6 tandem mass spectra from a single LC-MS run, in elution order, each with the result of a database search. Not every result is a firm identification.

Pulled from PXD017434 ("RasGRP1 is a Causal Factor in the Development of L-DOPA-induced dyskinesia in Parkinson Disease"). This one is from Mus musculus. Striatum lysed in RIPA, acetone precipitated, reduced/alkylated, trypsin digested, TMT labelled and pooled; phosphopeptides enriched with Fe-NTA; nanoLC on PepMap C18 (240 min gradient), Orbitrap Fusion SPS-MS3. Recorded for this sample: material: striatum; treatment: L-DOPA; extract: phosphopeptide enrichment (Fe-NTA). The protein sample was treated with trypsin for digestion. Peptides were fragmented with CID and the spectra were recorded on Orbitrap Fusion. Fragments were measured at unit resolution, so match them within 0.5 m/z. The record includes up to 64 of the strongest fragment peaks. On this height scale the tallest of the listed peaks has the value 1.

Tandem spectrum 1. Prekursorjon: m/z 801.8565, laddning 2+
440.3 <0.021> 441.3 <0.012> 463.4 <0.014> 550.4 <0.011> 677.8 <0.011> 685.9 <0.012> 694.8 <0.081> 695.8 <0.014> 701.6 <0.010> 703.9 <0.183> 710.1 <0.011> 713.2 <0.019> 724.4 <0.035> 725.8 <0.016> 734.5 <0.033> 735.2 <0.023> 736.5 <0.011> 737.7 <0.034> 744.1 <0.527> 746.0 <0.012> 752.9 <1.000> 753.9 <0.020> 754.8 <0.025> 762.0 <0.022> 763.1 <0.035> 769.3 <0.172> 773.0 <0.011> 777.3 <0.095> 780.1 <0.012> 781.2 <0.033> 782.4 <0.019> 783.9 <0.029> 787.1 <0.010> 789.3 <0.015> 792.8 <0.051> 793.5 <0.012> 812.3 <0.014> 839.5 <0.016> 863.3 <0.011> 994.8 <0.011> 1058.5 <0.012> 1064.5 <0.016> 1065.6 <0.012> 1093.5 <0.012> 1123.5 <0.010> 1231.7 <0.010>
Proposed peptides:
1. [TMT6plex]-S[Phospho]ISS[Phospho]DSSSSK[TMT6plex] (50%)
2. [TMT6plex]-S[Phospho]IS[Phospho]SDSSSSK[TMT6plex] (35%)
3. [TMT6plex]-SIS[Phospho]S[Phospho]DSSSSK[TMT6plex] (5%)
Positional isomers that this scan does not fully resolve.
Measured neutral mass: 1601.698 Da
Fragment assignments, assuming the first:
724.4	y5
752.9	precursor-H3PO4^2
781.2	b5-H3PO4
782.4	b5-H3PO4+i
792.8	precursor-H2O^2

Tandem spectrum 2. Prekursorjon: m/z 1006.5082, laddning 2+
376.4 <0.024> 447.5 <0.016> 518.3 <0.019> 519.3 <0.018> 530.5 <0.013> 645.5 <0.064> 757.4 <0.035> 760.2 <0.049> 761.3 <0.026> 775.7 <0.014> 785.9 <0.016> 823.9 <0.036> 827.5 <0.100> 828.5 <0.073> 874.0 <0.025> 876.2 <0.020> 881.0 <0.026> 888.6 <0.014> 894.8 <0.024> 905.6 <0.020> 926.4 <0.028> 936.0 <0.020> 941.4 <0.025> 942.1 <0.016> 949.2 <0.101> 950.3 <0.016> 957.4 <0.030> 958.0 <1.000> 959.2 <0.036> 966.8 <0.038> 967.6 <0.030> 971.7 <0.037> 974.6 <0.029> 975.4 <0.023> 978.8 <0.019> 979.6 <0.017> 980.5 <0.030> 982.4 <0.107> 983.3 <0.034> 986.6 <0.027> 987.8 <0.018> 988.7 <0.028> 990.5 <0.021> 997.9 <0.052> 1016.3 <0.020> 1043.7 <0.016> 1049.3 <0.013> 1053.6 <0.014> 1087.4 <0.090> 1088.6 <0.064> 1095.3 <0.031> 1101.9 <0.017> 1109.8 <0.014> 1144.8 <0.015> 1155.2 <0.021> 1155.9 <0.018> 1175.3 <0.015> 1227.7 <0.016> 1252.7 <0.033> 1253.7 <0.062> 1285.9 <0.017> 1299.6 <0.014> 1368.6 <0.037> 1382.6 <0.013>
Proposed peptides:
1. [TMT6plex]-GATADDS[Phospho]GGGSPVLAAK[TMT6plex] (45%)
2. [TMT6plex]-GATADDSGGGS[Phospho]PVLAAK[TMT6plex] (40%)
Positional isomers that this scan does not fully resolve.
Measured neutral mass: 2011.002 Da
Fragment assignments, assuming the first:
376.4	y1
645.5	b5
827.5	y6
971.7	y8
1087.4	b11-H3PO4
1088.6	b11-H3PO4+i
1252.7	y11

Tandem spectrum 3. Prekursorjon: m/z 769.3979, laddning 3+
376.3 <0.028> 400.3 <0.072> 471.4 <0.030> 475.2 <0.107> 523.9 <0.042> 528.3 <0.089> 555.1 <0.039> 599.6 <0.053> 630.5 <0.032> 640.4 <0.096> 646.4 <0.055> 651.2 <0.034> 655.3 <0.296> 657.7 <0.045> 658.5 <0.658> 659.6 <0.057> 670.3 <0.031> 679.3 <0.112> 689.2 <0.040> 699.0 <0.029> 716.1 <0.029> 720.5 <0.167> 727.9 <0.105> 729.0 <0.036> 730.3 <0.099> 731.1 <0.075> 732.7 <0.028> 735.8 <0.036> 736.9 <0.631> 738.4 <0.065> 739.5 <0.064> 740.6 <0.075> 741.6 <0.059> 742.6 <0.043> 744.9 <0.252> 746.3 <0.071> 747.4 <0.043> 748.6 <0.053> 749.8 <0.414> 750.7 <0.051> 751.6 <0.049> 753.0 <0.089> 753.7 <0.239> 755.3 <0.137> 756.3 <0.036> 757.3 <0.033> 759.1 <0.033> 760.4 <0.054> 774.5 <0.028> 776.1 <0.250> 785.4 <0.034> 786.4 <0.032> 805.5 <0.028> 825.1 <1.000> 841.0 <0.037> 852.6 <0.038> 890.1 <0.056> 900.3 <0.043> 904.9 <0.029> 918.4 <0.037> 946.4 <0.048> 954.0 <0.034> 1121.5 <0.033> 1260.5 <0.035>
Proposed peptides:
1. [TMT6plex]-LESVPPPPPS[Phospho]PSAAAAGAPGAR (80%)
2. [TMT6plex]-LESVPPPPPSPS[Phospho]AAAAGAPGAR (15%)
Positional isomers that this scan does not fully resolve.
Measured neutral mass: 2305.172 Da
Fragment assignments, assuming the first:
400.3	y4
471.4	y5
475.2	b7^2
528.3	y6
640.4	b4-H2O
655.3	b11-H3PO4^2
658.5	b4
659.6	b4+i
679.3	y15^2
699.0	b12-H3PO4^2
727.9	y16^2
736.9	precursor-H3PO4^3
755.3	b5
756.3	b5+i
776.1	y18-H3PO4^2 or y17^2
805.5	b15-H3PO4^2
825.1	y18^2
841.0	b16-H3PO4^2
852.6	b6
890.1	b16^2
1260.5	y14

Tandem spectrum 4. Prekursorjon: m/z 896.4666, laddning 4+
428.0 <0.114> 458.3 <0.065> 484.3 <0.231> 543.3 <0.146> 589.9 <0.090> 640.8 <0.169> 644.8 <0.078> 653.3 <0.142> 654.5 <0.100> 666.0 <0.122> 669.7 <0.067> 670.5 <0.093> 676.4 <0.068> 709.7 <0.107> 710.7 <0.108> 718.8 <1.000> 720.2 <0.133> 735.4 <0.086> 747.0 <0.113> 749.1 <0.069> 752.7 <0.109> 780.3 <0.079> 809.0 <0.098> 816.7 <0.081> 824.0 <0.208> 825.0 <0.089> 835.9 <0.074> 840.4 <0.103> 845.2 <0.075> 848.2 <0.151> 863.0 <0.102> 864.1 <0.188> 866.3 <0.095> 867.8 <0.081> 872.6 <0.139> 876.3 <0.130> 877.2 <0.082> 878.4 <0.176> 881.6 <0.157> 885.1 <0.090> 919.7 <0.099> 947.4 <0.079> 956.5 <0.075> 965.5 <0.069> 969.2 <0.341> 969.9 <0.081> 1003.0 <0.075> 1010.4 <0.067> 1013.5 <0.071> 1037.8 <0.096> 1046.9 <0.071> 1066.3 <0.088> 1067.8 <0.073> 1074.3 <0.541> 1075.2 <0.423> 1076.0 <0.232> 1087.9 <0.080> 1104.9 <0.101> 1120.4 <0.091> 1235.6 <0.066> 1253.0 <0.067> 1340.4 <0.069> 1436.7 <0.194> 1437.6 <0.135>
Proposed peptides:
1. [TMT6plex]-LEAPPSPSLGSGLGSK[TMT6plex]PLPPYPTEPSS[Phospho]PER (70%)
2. [TMT6plex]-LEAPPSPSLGSGLGSK[TMT6plex]PLPPYPTEPS[Phospho]SPER (20%)
Positional isomers that this scan does not fully resolve.
Measured neutral mass: 3581.837 Da
Fragment assignments, assuming the first:
543.3	b3
718.8	b13^2 or y12^2
735.4	y6-NH3
824.0	y14^2
881.6	y7
965.5	y8-NH3
969.2	b16^2
1003.0	y15^2
1074.3	b18^2
1253.0	b21^2
1436.7	y12
1437.6	y12+i

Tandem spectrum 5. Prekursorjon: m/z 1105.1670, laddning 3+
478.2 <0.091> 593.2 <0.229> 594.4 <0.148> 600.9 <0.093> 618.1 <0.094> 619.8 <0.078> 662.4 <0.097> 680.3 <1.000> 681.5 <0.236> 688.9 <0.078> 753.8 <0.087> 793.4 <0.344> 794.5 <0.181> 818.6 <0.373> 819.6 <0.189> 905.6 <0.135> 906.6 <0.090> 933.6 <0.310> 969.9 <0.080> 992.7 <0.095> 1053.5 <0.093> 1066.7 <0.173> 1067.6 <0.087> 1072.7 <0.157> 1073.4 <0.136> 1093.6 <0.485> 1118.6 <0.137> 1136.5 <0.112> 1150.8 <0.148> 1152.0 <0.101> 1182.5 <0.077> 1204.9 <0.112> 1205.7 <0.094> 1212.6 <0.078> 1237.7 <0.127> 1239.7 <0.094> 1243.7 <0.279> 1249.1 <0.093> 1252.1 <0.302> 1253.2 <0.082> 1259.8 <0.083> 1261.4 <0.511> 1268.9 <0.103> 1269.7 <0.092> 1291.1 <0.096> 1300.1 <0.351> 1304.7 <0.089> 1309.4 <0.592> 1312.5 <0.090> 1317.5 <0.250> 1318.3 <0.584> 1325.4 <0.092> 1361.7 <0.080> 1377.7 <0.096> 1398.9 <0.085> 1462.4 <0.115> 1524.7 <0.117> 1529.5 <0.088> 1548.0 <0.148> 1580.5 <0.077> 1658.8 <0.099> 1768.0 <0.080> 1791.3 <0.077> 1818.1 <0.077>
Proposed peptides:
1. [TMT6plex]-LSTSSLSSTGSSSLLEDS[Phospho]EDDLLSDSESR (80%)
2. [TMT6plex]-LSTSSLSSTGSS[Phospho]SLLEDSEDDLLSDSESR (10%)
3. [TMT6plex]-LSTSSLSSTGSSS[Phospho]LLEDSEDDLLSDSESR (5%)
Positional isomers that this scan does not fully resolve.
Measured neutral mass: 3312.479 Da
Fragment assignments, assuming the first:
478.2	y4
593.2	y5
662.4	y6-H2O
680.3	y6
793.4	y7
794.5	y7+i
818.6	b6
905.6	b7
992.7	b8
1072.7	precursor-H3PO4^3
1093.6	b9
1118.6	y10-H2O
1136.5	y10
1150.8	b10
1204.9	b21^2 or y22^2
1237.7	b11
1239.7	y23-H2O^2
1252.1	b22-H2O^2
1261.4	b22^2
1268.9	b23-H3PO4^2
1312.5	b24-H3PO4^2
1317.5	b23^2
1462.4	b26^2
1524.7	b14
1529.5	y13-H2O

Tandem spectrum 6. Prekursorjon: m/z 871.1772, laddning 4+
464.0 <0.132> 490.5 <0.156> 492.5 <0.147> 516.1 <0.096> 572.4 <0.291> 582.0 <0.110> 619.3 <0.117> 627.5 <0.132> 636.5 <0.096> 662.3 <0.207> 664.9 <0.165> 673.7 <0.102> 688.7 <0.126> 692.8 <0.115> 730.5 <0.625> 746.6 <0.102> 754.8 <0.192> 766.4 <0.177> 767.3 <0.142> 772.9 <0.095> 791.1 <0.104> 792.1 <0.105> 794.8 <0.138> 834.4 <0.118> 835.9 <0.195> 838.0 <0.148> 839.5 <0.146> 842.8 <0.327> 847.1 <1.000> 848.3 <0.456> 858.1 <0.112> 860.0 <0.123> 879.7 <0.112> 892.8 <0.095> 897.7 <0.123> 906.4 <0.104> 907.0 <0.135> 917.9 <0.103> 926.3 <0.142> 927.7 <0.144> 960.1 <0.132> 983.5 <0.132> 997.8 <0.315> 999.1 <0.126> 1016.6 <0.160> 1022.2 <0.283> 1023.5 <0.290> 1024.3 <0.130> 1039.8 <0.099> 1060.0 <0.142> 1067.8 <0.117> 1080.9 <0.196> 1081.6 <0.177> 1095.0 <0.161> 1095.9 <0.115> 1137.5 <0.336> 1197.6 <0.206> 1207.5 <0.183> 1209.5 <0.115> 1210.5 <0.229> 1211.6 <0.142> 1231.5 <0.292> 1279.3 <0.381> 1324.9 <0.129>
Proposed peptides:
1. [TMT6plex]-SPGTPAGEGSGS[Phospho]PPK[TMT6plex]WQIGEQEFEALMR (75%)
2. [TMT6plex]-SPGTPAGEGS[Phospho]GSPPK[TMT6plex]WQIGEQEFEALMR (10%)
Positional isomers that this scan does not fully resolve.
Measured neutral mass: 3480.680 Da
Fragment assignments, assuming the first:
490.5	y4
572.4	b4
619.3	y5
730.5	y16^3
766.4	y6
847.1	precursor-H3PO4^4
983.5	b9
997.8	y14^2
1016.6	b16^2
1023.5	y8
1024.3	y8+i
1080.9	b17^2
1137.5	b18^2
1209.5	y10